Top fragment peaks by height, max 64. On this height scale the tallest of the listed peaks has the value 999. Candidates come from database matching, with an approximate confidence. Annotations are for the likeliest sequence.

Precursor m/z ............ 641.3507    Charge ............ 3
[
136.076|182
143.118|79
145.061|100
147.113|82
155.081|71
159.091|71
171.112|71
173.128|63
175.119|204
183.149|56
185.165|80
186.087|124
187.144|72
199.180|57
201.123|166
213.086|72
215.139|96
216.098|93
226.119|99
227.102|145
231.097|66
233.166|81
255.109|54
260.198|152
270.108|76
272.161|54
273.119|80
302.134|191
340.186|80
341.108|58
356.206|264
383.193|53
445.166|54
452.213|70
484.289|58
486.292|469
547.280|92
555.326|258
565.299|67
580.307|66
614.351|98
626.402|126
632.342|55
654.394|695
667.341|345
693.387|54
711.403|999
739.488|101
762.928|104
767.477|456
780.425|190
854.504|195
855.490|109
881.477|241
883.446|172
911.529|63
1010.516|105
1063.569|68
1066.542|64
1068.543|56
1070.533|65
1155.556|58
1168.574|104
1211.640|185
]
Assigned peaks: internal VA-CO at 143.118, internal SG at 145.061, y1 at 147.113, internal PG at 155.081, internal VA at 171.112, internal LS-CO at 173.128, internal GQ at 186.087, internal LS at 201.123, internal DP at 213.086, internal PGA at 226.119, internal PE at 227.102, b2-NH3 at 255.109, y2 at 260.198, internal GDP at 270.108, internal SGQ at 273.119, internal PEL at 340.186, y7^2+ at 356.206, internal PGAPE at 452.213, b4 at 484.289, y4 at 486.292, b5 at 555.326, internal PGAPEL at 565.299, y6 at 614.351, a6 at 626.402, b6 at 654.394, y7-H2O at 693.387, y7 at 711.403, a7 at 739.488, b7 at 767.477, b8 at 854.504, y9 at 883.446, b9 at 911.529, y12 at 1155.556, b12 at 1211.640
Leading candidate: DRLVAVLSGQGDPGAPELK
Assignment confidence: firm, 99%
Modified residues: none; Error: +1.8 ppm; Share of listed intensity explained: 65%; Observed mass: 1921.030 Da

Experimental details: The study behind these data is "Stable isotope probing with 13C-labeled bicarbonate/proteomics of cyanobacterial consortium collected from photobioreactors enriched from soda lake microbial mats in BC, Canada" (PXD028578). Material from Phormidium sp. OSCR was analysed. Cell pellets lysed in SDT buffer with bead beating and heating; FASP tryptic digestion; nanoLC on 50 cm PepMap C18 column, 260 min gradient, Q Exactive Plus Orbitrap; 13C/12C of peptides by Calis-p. Protease used: trypsin. The fragments were produced by HCD.